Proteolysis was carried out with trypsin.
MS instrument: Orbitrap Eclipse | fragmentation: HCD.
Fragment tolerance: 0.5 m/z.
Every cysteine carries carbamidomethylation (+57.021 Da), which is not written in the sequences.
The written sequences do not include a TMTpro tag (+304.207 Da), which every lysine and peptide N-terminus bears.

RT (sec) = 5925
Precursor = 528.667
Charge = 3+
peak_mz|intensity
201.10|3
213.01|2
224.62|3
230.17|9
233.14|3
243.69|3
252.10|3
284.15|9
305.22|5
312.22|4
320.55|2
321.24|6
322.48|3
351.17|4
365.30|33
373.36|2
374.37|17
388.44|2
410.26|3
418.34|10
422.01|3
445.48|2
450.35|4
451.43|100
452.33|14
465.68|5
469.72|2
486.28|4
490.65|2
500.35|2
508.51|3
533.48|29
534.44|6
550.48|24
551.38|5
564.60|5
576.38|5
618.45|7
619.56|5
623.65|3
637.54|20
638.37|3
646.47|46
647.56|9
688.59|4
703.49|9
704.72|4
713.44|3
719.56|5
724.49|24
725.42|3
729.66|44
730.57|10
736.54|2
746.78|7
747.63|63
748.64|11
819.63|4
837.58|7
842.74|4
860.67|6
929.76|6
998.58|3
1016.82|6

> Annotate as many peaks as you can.
451.43 is y1 +K, 550.48 is y2 +V, 637.54 is y3 +S, 724.49 is y4 +S, 837.58 is y5 +L, 418.34 is b1 +I, 646.47 is b3 +DI, 747.63 is b4 +T, 374.37 is b4(2+), 860.67 is b5 +L, 819.63 is y5-H2O, 365.30 is b4-H2O(2+), 533.48 is b2 or y2-NH3, 452.33 is y1 M+1, 551.38 is y2 M+1, 638.37 is y3 M+1, 647.56 is b3 M+1, 725.42 is y4 M+1, 748.64 is b4 M+1

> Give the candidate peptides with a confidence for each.
* IDITLSSVK [almost certain, 99%]